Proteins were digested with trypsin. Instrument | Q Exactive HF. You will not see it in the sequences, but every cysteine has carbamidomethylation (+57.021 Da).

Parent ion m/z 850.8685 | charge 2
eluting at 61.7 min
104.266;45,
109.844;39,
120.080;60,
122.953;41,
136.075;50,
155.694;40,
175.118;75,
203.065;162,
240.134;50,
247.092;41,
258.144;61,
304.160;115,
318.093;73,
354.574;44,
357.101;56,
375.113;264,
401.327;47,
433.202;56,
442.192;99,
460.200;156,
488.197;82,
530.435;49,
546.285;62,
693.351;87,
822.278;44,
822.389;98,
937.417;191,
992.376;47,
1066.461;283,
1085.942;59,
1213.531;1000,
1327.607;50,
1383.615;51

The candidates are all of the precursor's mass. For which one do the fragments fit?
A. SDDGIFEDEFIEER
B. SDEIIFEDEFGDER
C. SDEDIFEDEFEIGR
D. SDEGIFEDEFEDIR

SDDGIFEDEFIEER, choice A. Ion matches (b and y): 13 for A, 3 for B, 3 for C and 2 for D.

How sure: 0.99
Fragment ions: 120.08: immonium F, 175.12: y1, 203.07: b2, 304.16: y2, 318.09: b3, 357.10: b4-H2O, 375.11: b4, 433.20: y3, 460.20: a5, 488.20: b5, 546.29: y4, 693.35: y5, 822.39: y6, 937.42: y7, 1066.46: y8, 1213.53: y9